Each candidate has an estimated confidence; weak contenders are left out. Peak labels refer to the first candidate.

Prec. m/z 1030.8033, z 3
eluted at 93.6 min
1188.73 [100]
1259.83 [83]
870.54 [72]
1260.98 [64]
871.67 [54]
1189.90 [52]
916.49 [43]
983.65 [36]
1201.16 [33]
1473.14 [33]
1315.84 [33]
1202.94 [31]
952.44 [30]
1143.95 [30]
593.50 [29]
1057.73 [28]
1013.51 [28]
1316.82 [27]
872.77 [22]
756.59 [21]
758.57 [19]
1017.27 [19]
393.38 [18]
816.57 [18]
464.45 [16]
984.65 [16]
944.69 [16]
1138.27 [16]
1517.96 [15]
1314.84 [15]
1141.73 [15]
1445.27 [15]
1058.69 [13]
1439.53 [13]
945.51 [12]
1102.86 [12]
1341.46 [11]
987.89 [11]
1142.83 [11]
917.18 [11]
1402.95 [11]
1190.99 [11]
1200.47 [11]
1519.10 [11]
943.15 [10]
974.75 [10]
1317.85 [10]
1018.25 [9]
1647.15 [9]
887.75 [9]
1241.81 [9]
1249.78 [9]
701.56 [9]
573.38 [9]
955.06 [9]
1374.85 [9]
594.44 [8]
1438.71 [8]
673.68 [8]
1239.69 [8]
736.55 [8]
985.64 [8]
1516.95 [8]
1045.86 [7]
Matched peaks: y3 +FVK (393.38) | y4 +A (464.45) | y5 +E (593.50) | y6 +Y (756.59) | y7 +N (870.54) | y8 +I (983.65) | y11 +N[+0.9840]GC[+57.0215] (1315.84) | y13 +DS (1517.96) | y16^2+ +GQE (916.49) | y20^2+ (1138.27) | y21^2+ +E (1202.94) | y25^2+ (1438.71) | b7 (816.57) | b8 +K (944.69) | b9 +L (1057.73) | b10 +M (1188.73) | b11 +A (1259.83) | b18^2+ (974.75) | b22^2+ (1249.78) | b26^2+ (1473.14) | y17-H2O^2+ (943.15) | b11-H2O (1241.81) | b19-H2O^2+ (1045.86) | y5 13C (594.44) | b8 13C (945.51) | y8 13C (984.65) | b9 13C (1058.69) | b10 13C (1189.90) | b11 13C (1260.98) | y13 13C (1519.10)
Candidates: {"LTEDEVEKLMAGQEDSN[+0.9840]GC[+57.0215]INYEAFVK": "high, 90%", "LTEDEVEKLMAGQ[+0.9840]EDSNGC[+57.0215]INYEAFVK": "very low, 5%"}
Molecular formula: C131H204N32O50S2
Explained intensity: 62%
Bonds covered: 17 of 26
Precursor neutral mass: 3089.388 Da

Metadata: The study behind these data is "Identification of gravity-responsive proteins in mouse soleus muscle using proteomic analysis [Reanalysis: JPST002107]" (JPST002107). Taxon: Mus musculus. The sample: strain: C57BL/6J; material: soleus muscle; treatment: spaceflight. The peptides result from digestion with trypsin. Mass spectrometer: LTQ Orbitrap Elite. Expect fragment mass errors of up to 0.5 m/z.